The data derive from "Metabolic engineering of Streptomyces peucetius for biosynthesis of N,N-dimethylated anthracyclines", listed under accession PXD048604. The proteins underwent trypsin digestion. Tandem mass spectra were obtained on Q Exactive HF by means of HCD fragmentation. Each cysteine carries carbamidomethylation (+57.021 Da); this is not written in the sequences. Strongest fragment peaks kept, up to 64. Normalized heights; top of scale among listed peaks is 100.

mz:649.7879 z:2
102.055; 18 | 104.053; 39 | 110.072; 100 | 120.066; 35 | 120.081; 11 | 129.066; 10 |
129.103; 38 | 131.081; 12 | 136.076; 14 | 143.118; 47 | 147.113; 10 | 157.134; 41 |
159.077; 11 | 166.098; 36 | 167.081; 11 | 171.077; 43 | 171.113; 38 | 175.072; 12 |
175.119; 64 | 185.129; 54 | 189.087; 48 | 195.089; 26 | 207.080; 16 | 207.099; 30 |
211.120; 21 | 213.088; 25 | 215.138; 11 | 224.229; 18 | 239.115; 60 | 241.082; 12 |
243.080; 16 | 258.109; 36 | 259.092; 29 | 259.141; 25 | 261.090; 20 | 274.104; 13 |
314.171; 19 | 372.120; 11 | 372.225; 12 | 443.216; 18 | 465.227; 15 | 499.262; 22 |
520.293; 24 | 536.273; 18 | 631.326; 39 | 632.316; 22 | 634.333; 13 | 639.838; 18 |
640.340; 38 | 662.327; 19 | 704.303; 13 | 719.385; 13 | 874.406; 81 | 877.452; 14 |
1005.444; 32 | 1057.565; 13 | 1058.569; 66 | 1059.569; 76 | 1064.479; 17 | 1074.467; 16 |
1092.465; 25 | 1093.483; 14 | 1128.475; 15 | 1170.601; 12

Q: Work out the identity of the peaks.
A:
m/z 120.066: y1 +T
m/z 207.099: y2 +S
m/z 171.113: b2 +VA
m/z 499.262: b5 +GDR
m/z 662.327: b6 +Y
m/z 874.406: b8 +PD
m/z 1005.444: b9 +M
m/z 102.055: y1-H2O
m/z 189.087: y2-H2O
m/z 1074.467: b10-H2O
m/z 143.118: a2
m/z 634.333: a6
m/z 104.053: immonium M
m/z 136.076: immonium Y

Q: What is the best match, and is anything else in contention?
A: VAGDRYPDMSST (confidence 99%)

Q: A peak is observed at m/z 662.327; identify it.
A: The identity of the m/z 662.327 peak is b6: the first 6 residues (VAGDRY), charge 1+.

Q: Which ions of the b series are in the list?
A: b2, b5, b6, b8 and b9.

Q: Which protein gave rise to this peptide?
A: Aldo/keto reductase (OGH68_10775, A0ABY6I4U2), residues 321 to 332.